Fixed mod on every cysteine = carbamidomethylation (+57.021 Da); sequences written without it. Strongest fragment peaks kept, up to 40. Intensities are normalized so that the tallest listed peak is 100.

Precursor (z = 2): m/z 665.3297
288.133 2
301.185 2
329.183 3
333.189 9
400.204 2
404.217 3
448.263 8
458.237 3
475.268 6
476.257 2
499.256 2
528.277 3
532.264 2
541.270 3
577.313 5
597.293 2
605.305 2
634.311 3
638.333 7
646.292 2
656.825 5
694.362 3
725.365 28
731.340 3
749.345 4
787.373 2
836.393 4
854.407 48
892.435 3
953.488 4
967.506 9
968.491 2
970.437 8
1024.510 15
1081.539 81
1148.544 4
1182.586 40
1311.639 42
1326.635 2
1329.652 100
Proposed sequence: FTGGLESYAAWK (99%)
Modifications: none; Elemental formula: C63H88N14O18; Calculated monoisotopic mass: 1328.6401 Da; Intensity explained: 77%; Bond coverage: 9 of 11; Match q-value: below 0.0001; Observed mass: 1328.645 Da; Order not shown by the fragments: W11-K12
Annotated peaks:
288.133 2 b3-H2O
301.185 2 ?
329.183 3 TGGL internal
333.189 9 y2
400.204 2 ?
404.217 3 ?
448.263 8 ?
458.237 3 b5-H2O
475.268 6 y4
476.257 2 b5
499.256 2 ?
528.277 3 ?
532.264 2 y10-H2O^2
541.270 3 y10^2
577.313 5 ?
597.293 2 ?
605.305 2 b6
634.311 3 ?
638.333 7 y5
646.292 2 ?
656.825 5 parent-NH3^2
694.362 3 ?
725.365 28 y6
731.340 3 ?
749.345 4 ?
787.373 2 ?
836.393 4 y7-H2O
854.407 48 y7
892.435 3 ?
953.488 4 ?
967.506 9 y8
968.491 2 ?
970.437 8 ?
1024.510 15 y9
1081.539 81 y10
1148.544 4 ?
1182.586 40 y11
1311.639 42 ?
1326.635 2 ?
1329.652 100 parent

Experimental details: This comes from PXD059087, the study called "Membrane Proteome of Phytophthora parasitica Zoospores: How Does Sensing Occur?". The material is from Phytophthora nicotianae. Experimental condition: material: zoospore flagella membrane fraction; time: zoospore stage; medium: V8 liquid medium, then 2% water agar for 7 days, zoospores released in water; extract: membrane-enriched (Mem-PER), SDS-PAGE gel band in-gel tryptic digest. The peptides come from proteins digested with trypsin. Spectra from timsTOF Pro.